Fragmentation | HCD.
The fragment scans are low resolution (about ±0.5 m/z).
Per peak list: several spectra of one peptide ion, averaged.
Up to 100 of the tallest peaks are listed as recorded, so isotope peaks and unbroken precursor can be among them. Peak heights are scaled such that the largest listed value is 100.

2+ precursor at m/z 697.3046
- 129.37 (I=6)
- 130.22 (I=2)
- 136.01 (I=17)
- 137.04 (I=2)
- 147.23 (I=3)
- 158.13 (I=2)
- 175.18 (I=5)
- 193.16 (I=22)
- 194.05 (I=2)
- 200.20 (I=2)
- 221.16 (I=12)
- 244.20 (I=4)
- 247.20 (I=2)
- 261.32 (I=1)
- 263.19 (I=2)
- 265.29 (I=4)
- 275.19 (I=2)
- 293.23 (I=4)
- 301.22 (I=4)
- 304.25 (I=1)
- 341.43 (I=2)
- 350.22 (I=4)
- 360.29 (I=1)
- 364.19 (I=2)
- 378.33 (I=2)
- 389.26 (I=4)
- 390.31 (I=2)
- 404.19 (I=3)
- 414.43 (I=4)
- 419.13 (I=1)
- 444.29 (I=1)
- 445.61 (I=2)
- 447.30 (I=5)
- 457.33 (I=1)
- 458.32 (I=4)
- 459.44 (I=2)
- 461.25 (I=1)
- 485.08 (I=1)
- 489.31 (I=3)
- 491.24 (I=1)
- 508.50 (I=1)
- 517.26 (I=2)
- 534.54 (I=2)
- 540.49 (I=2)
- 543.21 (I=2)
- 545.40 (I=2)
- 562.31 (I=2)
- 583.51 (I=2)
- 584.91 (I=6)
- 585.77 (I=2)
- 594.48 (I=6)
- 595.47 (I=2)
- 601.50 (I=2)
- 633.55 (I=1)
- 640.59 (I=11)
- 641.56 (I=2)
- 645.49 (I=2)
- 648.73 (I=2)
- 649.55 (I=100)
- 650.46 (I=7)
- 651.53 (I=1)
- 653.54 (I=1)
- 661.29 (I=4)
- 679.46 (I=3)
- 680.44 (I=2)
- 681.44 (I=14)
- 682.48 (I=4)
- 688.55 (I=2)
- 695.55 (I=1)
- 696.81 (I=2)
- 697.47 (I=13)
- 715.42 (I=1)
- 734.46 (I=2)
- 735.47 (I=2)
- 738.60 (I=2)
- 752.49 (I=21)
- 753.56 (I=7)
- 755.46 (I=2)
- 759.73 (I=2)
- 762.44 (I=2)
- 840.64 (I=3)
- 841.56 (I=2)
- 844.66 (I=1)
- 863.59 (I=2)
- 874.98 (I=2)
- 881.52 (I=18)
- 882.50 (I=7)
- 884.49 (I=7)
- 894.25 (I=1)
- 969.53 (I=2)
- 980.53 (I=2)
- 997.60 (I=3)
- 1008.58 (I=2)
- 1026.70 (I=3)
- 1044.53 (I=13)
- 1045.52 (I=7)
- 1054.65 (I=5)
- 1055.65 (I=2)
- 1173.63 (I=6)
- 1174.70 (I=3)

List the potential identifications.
{"GYEYEASFSNAR": "99%"}

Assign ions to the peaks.
imm. Y 136.01
y(1)+ 175.18
a(2)+ 193.16
b(2)+ 221.16
b(3)+ 350.22
y(4)+ 447.30
y(5)+ 594.48
y(5)+ isotope 595.47
y(6)+ 681.44
y(6)+ isotope 682.48
prec-H2O++ 688.55
y(7)-H2O+ 734.46
y(7)+ 752.49
y(7)+ isotope 753.56
y(8)-H2O+ 863.59
y(8)+ 881.52
y(8)+ isotope 882.50
y(9)+ 1044.53
y(9)+ isotope 1045.52
y(10)+ 1173.63
y(10)+ isotope 1174.70

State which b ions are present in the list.
b2 and b3.

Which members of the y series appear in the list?
y1, y4, y5, y6, y7, y8, y9 and y10.

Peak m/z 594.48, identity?
m/z: 594.48 | Ion: y(5)+ | Description: the last 5 residues (FSNAR), charge 1+